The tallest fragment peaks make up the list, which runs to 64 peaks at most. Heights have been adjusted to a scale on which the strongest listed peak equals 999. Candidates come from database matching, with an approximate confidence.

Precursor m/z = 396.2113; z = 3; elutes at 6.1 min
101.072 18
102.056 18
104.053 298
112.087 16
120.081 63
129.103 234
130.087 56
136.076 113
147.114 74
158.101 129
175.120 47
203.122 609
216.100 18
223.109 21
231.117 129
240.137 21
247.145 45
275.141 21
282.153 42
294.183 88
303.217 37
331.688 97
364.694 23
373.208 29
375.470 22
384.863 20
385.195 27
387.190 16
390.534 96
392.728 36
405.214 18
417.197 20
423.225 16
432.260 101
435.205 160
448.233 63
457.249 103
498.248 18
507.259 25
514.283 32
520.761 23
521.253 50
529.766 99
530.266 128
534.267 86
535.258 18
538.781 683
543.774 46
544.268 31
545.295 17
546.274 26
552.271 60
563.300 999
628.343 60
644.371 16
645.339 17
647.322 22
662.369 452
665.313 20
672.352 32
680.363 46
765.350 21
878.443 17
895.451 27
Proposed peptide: KYSQKEEFK
Certainty: very strong
Other candidates: -
Mods: none; Theoretical neutral mass: 1185.6030 Da; Mass error: +7.6 ppm; Explained intensity: 22%; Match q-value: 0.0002; Stretches of unproven order: S3-Q4
Peak annotations:
ion	m/z
imm(Q)	101.072
imm(E)	102.056
imm(F)	120.081
y1-H2O	129.103
y1-NH3	130.087
imm(Y)	136.076
y1	147.114
b2-NH3	275.141
y2	294.183
parent-NH3+++	390.534
y3-H2O	405.214
y3	423.225
y7++	448.233
b4	507.259
b8++	520.761
y8-NH3++	521.253
y8++	529.766
y8++ M+1	530.266
y4	552.271
y5	680.363
y7-NH3	878.443
y7	895.451

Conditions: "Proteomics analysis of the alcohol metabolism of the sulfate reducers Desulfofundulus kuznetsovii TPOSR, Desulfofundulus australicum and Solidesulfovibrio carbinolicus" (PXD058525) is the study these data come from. Recorded for this sample: material: cells; genotype: wild type; treatment: electron donor: ethanol; dose: 20 mM; medium: sulfate basal medium with cobalt and vitamin B12; time: mid-exponential phase. The proteins were cleaved with trypsin. The measurements used Orbitrap Exploris 480 as the mass spectrometer and HCD for fragmentation.